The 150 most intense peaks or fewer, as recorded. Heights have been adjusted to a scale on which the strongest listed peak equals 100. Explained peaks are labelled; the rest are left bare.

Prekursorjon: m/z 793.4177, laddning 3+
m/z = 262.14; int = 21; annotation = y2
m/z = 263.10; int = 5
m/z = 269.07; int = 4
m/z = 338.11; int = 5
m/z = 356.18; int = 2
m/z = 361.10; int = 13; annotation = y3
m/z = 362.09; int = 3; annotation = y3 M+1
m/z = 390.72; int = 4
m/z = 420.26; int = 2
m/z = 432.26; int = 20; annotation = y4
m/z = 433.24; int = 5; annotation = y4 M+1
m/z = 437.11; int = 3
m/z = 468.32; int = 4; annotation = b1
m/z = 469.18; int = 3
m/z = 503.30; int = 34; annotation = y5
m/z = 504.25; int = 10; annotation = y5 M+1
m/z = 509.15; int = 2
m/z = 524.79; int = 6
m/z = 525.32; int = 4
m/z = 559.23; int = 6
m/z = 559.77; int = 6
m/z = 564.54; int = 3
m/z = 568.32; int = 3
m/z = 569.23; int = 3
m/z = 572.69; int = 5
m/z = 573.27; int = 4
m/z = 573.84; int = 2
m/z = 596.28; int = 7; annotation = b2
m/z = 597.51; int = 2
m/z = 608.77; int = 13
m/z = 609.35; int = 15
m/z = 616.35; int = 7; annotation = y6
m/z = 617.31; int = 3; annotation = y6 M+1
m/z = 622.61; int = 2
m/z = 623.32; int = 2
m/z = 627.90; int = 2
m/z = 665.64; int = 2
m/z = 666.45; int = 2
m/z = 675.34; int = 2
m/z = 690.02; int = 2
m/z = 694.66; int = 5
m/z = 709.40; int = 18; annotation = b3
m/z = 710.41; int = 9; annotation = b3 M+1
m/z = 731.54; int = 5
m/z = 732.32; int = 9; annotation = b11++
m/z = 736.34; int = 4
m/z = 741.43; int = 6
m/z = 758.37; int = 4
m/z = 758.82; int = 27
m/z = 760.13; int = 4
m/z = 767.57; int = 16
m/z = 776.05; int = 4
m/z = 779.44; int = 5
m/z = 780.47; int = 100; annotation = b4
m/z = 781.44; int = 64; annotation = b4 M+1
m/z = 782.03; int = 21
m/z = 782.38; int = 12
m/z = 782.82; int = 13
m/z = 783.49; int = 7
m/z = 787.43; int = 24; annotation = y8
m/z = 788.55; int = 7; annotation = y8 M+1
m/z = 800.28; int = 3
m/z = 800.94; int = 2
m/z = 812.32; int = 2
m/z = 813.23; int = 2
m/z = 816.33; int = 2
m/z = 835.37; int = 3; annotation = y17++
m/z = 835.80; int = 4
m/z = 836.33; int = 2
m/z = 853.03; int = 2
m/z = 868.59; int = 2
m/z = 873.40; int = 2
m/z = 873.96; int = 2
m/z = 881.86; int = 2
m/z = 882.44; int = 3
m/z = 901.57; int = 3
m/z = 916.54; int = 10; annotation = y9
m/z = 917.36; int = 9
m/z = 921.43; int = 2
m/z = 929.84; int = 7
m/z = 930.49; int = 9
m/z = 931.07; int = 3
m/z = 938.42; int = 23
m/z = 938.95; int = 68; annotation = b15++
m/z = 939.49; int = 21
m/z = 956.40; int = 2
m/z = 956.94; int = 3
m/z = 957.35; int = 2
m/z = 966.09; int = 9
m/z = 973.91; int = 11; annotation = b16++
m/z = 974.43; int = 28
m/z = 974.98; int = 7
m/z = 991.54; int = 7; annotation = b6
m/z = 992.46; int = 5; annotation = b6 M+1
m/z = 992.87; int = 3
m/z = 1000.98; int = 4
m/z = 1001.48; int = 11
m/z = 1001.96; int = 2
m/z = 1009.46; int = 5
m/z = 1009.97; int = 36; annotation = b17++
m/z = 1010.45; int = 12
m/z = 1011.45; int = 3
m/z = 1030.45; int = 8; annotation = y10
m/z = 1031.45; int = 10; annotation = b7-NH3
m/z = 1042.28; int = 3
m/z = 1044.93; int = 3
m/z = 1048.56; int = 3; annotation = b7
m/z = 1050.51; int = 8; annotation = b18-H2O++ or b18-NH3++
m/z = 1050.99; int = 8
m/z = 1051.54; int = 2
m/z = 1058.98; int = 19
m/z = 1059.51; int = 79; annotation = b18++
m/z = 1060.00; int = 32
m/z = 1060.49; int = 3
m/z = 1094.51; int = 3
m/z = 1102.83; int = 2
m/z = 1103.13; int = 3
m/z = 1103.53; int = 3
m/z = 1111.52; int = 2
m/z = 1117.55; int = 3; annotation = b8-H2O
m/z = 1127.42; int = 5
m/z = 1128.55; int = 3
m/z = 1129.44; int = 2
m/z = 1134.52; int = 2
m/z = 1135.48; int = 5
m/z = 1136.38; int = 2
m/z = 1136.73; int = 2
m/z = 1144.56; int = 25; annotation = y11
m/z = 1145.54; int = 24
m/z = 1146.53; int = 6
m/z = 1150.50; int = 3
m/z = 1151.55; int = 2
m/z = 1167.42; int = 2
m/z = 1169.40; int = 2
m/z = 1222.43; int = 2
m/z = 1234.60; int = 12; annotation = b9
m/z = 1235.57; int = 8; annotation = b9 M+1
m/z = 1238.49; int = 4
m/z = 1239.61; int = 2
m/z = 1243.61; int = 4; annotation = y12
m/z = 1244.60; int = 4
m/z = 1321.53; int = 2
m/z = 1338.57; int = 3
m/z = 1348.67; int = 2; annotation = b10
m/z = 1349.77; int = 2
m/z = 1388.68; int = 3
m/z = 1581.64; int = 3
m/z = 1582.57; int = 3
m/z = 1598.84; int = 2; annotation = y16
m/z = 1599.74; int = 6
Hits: {"(tmtpro)-YQIAPNGSVNNEGNIAAVSR": "99%"}
Modified residues: a TMTpro tag on the N-terminus; Chemical formula: C95[13C]7H165N29[15N]2O34; Monoisotopic mass: 2377.2311 Da; Share of listed intensity explained: 52%; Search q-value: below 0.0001; Taxon: Streptomyces formicae; Observed mass: 2377.231 Da

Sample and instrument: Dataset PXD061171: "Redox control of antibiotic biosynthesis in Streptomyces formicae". The sample was taken from Streptomyces formicae. Conditions of this sample: material: whole-cell biomass; medium: SFM agar; time: 5 days growth. Protein digestion was performed with trypsin. Peptides were fragmented with CID and the spectra were recorded on Orbitrap Eclipse. Fragment masses are of low resolution, good to about 0.5 m/z.